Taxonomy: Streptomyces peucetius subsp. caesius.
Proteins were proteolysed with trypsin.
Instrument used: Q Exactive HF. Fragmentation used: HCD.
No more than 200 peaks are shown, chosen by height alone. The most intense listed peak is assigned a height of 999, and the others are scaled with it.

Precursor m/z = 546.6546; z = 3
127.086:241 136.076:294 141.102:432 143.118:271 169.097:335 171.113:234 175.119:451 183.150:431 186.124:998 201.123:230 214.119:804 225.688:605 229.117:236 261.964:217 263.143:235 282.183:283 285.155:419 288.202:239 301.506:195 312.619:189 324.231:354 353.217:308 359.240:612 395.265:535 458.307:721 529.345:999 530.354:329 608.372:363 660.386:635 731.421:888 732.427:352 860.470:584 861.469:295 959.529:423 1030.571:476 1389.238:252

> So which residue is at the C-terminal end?
R, that is, arginine.

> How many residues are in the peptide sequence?
16 amino acid residues.

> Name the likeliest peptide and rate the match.
NVAPLLAVEAMAVALR
Confidence: near certain
Other candidates: nothing close

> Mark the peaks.
y1: 175.119
y2: 288.202
y3: 359.240
y4: 458.307
y5: 529.345
y6: 660.386
y7: 731.421
y8: 860.470
y9: 959.529
y10: 1030.571
b2: 214.119
b3: 285.155
b6: 608.372
a2: 186.124
int. AP-CO: 141.102
int. VA-CO: 143.118
int. AP: 169.097
int. VA: 171.113
int. VE-CO: 201.123
int. VE: 229.117
int. APLL: 395.265
y7 isotope: 732.427
y8 isotope: 861.469

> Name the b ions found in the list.
b2, b3 and b6.

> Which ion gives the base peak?
Assignment for m/z 529.345: y5, i.e. the last 5 residues (AVALR), charge 1+.

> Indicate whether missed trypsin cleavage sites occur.
No missed sites.